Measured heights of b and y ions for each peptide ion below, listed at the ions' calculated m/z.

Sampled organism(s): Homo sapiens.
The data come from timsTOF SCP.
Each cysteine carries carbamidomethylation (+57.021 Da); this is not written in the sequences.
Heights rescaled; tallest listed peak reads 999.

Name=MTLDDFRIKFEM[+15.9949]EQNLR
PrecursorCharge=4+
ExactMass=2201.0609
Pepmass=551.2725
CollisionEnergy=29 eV
    <288.2030, 753> (y2)
    <402.2459, 827> (y3)
    <530.3045, 524> (y4)
    <576.2334, 74> (b5)
    <605.7979, 352> (y9++)
    <659.3471, 246> (y5)
    <806.3825, 213> (y6)
    <813.9247, 737> (y12++)
    <871.4382, 369> (y13++)
    <928.9516, 999> (y14++)
    <935.4251, 319> (y7)

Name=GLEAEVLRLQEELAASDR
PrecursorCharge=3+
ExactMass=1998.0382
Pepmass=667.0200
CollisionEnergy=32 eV
    <377.1779, 529> (y3)
    <448.2150, 709> (y4)
    <519.2521, 854> (y5)
    <599.3035, 948> (b6)
    <632.3362, 333> (y6)
    <700.8782, 94> (y12++)
    <750.4125, 615> (y13++)
    <814.9338, 341> (y14++)
    <850.4523, 734> (y15++)
    <890.4214, 580> (y8)
    <914.9736, 999> (y16++)
    <1109.6313, 435> (b10)

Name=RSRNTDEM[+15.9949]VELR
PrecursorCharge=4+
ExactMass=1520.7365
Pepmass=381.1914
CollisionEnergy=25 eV
    <288.2030, 462> (y2)
    <365.6832, 650> (b6++)
    <400.2415, 258> (b3)
    <417.2456, 510> (y3)
    <430.2045, 999> (b7++)
    <503.7222, 521> (b8++)
    <504.7370, 564> (y8++)
    <516.3140, 344> (y4)
    <615.3322, 113> (b5)
    <663.3494, 709> (y5)
    <859.4017, 435> (b7)

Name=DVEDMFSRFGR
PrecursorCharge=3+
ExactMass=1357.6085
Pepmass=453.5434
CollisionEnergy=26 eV
    <268.1586, 358> (y4++)
    <311.6746, 226> (y5++)
    <379.2088, 330> (y3)
    <385.2088, 122> (y6++)
    <450.7291, 822> (y7++)
    <459.1722, 205> (b4)
    <508.2426, 244> (y8++)
    <564.2449, 306> (b9++)
    <572.7639, 999> (y9++)
    <622.2980, 360> (y10++)
    <769.4104, 293> (y6)

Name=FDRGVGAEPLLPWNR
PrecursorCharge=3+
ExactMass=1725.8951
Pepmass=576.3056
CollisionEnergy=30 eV
    <286.6506, 435> (y4++)
    <289.1619, 497> (y2)
    <416.7010, 645> (b8++)
    <448.2610, 640> (y7++)
    <465.2274, 922> (b9++)
    <475.2412, 640> (y3)
    <512.7823, 635> (y8++)
    <521.7695, 400> (b10++)
    <572.2939, 999> (y4)
    <575.2936, 456> (b5)
    <632.3151, 481> (b6)
    <685.3780, 717> (y5)
    <703.3522, 512> (b7)
    <798.4621, 307> (y6)
    <832.3948, 220> (b8)
    <895.5148, 359> (y7)
    <929.4476, 292> (b9)
    <1042.5316, 492> (b10)